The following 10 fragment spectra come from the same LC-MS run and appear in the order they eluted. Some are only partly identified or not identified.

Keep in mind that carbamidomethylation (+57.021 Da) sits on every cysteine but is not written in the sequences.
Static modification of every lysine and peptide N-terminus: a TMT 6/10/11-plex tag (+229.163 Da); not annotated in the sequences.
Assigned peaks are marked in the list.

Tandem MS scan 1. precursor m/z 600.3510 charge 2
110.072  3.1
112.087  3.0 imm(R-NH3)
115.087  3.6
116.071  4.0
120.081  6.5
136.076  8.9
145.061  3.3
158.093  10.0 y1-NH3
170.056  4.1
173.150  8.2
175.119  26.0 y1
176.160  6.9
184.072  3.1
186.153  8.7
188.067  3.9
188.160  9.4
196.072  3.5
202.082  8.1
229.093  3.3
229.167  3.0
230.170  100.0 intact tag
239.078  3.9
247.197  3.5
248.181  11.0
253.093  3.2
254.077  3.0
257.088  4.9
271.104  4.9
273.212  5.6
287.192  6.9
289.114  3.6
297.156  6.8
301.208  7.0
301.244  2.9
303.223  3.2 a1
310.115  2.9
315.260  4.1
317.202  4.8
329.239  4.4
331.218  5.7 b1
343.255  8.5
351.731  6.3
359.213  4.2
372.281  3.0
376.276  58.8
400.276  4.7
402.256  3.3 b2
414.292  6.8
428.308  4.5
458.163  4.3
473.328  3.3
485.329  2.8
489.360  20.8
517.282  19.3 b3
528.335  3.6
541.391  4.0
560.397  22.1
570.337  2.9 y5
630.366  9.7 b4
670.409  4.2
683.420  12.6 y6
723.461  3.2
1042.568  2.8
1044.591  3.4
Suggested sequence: TADLPAQVR
Estimated probability: 70%

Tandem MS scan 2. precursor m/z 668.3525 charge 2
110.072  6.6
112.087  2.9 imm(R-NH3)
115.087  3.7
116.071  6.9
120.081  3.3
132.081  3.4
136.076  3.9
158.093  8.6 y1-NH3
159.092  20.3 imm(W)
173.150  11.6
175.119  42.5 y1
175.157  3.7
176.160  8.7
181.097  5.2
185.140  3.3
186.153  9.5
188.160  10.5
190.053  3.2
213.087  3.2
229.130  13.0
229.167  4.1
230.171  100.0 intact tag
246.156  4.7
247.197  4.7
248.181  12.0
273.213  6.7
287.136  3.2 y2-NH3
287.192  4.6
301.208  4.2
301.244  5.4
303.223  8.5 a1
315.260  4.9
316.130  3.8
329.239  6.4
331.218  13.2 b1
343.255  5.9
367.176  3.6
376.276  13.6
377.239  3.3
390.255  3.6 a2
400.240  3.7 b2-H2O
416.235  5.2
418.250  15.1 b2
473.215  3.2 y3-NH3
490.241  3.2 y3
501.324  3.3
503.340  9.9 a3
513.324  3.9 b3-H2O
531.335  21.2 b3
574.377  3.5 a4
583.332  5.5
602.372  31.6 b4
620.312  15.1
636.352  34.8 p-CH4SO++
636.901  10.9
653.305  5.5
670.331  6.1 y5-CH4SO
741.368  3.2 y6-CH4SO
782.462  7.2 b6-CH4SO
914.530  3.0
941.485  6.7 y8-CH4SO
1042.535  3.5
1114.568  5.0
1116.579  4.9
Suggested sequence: TSLAPM[Oxidation]WER
Estimated probability: 75%

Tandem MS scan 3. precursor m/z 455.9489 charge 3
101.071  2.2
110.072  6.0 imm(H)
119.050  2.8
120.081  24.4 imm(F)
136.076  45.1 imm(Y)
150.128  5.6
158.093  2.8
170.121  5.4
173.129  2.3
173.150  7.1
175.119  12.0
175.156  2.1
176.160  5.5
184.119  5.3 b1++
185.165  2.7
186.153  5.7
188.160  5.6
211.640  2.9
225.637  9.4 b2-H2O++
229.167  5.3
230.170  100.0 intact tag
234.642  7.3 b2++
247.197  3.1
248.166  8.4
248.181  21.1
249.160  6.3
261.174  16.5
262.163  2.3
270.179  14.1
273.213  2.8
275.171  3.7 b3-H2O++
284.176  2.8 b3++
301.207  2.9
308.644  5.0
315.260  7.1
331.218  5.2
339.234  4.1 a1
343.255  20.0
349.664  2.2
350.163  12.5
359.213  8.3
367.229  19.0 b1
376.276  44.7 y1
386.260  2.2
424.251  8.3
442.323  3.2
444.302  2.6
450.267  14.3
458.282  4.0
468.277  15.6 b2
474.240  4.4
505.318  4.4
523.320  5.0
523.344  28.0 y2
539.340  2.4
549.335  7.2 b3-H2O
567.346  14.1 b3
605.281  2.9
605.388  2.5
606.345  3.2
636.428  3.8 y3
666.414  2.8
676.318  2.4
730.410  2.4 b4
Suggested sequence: HTVYLFK
Estimated probability: 70%

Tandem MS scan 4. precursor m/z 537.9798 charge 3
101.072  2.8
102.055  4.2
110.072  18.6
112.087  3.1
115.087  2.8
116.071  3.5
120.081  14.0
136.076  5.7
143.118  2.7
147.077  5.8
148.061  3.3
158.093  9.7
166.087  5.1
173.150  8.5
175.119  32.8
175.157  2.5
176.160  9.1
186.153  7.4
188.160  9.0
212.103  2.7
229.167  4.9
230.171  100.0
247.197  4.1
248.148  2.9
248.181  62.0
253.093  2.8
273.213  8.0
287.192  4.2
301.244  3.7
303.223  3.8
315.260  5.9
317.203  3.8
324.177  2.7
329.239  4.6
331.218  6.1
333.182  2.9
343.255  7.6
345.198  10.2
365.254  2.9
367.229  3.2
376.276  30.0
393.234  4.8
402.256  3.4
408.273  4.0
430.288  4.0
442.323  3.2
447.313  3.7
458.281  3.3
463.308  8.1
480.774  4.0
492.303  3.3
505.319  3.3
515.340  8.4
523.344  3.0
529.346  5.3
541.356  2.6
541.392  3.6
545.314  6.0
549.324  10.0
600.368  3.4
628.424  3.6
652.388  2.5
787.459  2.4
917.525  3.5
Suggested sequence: no peptide assigned

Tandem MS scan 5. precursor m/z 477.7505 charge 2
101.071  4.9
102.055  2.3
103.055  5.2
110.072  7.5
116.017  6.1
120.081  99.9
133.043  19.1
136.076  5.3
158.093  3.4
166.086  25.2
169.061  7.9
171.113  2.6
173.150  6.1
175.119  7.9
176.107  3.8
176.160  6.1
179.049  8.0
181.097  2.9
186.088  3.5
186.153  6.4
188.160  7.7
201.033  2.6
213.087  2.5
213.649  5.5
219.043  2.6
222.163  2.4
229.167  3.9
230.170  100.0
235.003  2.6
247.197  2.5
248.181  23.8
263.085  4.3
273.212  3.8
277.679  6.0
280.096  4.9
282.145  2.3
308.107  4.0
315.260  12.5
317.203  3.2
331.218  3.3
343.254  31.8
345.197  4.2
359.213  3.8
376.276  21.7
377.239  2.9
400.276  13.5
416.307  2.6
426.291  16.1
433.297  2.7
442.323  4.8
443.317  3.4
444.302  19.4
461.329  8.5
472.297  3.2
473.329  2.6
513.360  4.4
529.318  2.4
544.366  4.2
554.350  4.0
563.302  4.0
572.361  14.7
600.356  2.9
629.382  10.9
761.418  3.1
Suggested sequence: unassigned

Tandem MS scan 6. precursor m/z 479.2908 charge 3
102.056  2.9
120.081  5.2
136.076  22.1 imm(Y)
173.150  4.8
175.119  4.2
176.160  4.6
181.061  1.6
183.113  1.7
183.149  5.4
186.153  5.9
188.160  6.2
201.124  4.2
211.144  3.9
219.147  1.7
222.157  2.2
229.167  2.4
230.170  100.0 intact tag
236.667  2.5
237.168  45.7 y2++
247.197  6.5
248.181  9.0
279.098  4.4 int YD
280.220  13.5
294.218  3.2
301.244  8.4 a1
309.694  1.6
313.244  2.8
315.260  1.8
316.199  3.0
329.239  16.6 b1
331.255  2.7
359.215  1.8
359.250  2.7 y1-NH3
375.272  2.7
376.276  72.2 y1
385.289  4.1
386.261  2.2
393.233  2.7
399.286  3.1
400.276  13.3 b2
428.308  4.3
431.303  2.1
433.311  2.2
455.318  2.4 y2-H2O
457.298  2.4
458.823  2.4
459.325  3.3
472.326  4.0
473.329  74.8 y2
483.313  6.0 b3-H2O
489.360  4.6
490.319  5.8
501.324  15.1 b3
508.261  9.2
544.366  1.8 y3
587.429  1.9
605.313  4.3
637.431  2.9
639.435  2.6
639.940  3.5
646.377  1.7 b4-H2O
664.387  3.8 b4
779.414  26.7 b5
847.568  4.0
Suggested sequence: VATYDLAPK
Estimated probability: 99%
Modified residues: only the fixed ones
Calculated monoisotopic mass: 1434.8488 Da
Mass error: +1.2 ppm
Cleavages seen: 8 of 8
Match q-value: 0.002

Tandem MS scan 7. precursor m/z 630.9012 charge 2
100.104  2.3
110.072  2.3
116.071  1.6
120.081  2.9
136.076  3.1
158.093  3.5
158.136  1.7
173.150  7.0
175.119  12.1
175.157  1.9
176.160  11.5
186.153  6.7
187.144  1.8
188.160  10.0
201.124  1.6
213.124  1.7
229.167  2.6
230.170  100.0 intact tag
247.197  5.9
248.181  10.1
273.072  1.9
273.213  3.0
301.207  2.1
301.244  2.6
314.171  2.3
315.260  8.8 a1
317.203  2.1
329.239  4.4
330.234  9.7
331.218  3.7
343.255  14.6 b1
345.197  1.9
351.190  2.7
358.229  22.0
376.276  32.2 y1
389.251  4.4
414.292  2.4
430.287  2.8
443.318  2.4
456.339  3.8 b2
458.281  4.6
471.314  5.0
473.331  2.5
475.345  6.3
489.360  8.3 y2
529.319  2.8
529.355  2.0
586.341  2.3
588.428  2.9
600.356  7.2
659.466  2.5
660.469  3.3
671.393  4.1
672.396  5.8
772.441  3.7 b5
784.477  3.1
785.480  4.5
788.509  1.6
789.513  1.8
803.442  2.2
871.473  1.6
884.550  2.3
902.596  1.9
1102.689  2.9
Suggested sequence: LLSNDIK
Estimated probability: 25%
Could also be: EVSQVLK (5%)
More than one peptide fits the precursor and some of the fragments.

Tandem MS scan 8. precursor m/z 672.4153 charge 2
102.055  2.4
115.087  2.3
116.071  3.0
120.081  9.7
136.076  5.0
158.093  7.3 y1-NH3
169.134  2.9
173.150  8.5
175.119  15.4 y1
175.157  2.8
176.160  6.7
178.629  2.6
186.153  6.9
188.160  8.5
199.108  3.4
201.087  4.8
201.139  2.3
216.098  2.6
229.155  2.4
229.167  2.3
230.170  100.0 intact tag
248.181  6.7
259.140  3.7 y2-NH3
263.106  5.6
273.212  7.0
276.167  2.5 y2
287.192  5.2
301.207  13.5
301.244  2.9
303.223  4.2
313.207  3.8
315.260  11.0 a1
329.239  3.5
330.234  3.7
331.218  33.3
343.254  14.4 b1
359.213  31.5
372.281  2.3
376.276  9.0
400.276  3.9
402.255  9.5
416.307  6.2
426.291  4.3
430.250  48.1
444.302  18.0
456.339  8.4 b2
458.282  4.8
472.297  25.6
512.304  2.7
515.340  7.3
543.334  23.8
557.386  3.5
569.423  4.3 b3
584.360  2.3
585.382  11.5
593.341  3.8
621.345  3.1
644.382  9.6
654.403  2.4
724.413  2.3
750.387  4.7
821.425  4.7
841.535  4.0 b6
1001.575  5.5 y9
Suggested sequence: ILLSQGINTR
Estimated probability: 85%
Modified residues: only the fixed ones
Calculated monoisotopic mass: 1342.8135 Da
Mass error: +1.9 ppm
Cleavages seen: 6 of 9
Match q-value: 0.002
Another precursor seems to contribute: EVYEAFVTR (2+, m/z 671.87): b2 458.282, y5 593.341, b3 621.345, b4 750.387, b5 821.425

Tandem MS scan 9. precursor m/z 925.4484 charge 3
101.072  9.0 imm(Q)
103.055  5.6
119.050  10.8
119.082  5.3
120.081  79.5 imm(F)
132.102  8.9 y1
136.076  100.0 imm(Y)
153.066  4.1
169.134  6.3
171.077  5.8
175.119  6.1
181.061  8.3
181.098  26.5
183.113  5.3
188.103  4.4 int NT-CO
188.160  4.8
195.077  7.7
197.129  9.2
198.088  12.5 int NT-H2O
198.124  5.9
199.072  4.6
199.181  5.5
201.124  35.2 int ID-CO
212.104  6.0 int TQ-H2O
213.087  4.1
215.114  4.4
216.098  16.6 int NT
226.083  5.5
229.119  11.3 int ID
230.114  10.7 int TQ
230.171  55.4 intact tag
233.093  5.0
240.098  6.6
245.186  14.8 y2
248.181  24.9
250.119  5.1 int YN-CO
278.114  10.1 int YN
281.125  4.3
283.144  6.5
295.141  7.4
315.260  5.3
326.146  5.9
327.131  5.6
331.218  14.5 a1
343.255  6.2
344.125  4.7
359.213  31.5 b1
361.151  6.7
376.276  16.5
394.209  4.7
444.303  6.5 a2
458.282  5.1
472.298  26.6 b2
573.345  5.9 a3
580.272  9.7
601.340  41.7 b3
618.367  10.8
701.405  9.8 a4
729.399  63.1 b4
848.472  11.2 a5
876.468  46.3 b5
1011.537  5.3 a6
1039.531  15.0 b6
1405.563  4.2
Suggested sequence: EIEQFYNTQIDEM[Oxidation]PM[Oxidation]NVADLI
Estimated probability: 70%

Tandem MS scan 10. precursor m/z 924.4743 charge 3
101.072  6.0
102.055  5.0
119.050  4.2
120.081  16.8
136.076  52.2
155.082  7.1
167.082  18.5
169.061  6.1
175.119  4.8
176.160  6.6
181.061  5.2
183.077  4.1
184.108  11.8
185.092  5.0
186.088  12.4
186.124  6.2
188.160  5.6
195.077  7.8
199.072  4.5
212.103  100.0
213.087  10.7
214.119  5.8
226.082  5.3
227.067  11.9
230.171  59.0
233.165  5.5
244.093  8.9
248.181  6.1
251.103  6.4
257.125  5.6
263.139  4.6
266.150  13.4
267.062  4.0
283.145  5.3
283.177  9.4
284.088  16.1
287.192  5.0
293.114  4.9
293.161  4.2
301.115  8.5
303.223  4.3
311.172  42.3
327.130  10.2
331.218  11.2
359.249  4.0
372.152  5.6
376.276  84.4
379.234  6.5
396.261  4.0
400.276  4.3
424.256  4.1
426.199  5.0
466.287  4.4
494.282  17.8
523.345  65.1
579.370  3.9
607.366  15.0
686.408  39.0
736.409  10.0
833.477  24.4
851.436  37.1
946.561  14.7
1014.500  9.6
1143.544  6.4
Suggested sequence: no peptide assigned

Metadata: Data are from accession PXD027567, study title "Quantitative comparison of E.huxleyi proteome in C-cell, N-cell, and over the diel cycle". The sample comes from Emiliania huxleyi. The proteins had been digested by trypsin. Which instrument and fragmentation? Q Exactive HF and HCD.